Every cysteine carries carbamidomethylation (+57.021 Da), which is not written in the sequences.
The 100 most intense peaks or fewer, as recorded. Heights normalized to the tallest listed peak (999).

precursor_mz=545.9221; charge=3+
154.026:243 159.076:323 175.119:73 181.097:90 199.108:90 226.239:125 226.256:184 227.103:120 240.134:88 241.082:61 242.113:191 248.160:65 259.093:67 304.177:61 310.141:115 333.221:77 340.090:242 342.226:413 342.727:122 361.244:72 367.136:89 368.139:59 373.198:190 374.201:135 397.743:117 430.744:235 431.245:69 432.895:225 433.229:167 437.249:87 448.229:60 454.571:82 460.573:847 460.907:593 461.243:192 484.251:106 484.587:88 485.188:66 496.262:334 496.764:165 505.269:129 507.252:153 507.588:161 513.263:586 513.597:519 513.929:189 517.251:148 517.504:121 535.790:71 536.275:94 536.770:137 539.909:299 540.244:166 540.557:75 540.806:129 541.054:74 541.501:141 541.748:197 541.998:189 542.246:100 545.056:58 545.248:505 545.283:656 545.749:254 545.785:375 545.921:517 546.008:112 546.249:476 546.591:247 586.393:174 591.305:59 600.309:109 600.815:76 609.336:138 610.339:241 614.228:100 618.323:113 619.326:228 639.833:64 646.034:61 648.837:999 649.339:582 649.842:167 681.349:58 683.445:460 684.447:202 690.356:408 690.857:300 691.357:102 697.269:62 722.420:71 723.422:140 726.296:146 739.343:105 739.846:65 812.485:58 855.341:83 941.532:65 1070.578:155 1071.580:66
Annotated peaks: 648.837 y11^2+, 513.263 p-H3PO4^3+, 649.339 y11^2+ iso1, 513.597 p-H3PO4^3+ iso1, 545.921 p^3+, 683.445 y6, 342.226 y6^2+, 690.356 y12-H3PO4^2+, 159.076 b2, 690.857 y12-H3PO4^2+ iso1, 340.090 b3, 432.895 y11^3+, 684.447 y6 iso1, 242.113 b3-H3PO4, 513.929 p-H3PO4^3+ iso2, 586.393 y5, 433.229 y11^3+ iso1, 649.842 y11^2+ iso2, 1070.578 y9, 726.296 b7-H3PO4, 342.727 y6^2+ iso1, 227.103 int PE, 397.743 y7-H2O^2+, 600.309 y10^2+, 739.343 y12^2+, 691.357 y12-H3PO4^2+ iso2, 614.228 int PEEEE, 199.108 int PE-CO, 855.341 b8-H3PO4, 333.221 y6-H2O^2+, 600.815 y10^2+ iso1, 361.244 y3, 535.790 y9^2+, 259.093 int EE, 1071.580 y9 iso1, 485.188 int PEEE, 941.532 y8, 739.846 y12^2+ iso1, 248.160 y2, 639.833 y11-H2O^2+, 241.082 int EE-H2O, 591.305 y10-H2O^2+, 812.485 y7
Top candidate: SAT(ph)PEEEEPPKLTK
Match probability: 99%
Lower-ranked matches: nothing close
Modifications: phosphorylation on T3 | Calculated monoisotopic mass: 1634.7440 Da | Mass error: +0.3 ppm | Bonds covered: 10 of 13 | Observed mass: 1634.744 Da | Order not shown by the fragments: S1-A2, P10-K11, T13-K14

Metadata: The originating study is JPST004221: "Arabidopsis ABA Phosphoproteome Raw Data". The sample was obtained from Arabidopsis thaliana. The sample: strain: Col-0; genotype: wild type; material: root; treatment: abscisic acid (ABA); dose: 50 µM; time: 0 min; extract: phosphopeptide enrichment (HAMMOC). Proteolysis: trypsin. How were the spectra acquired? On Q Exactive, using HCD.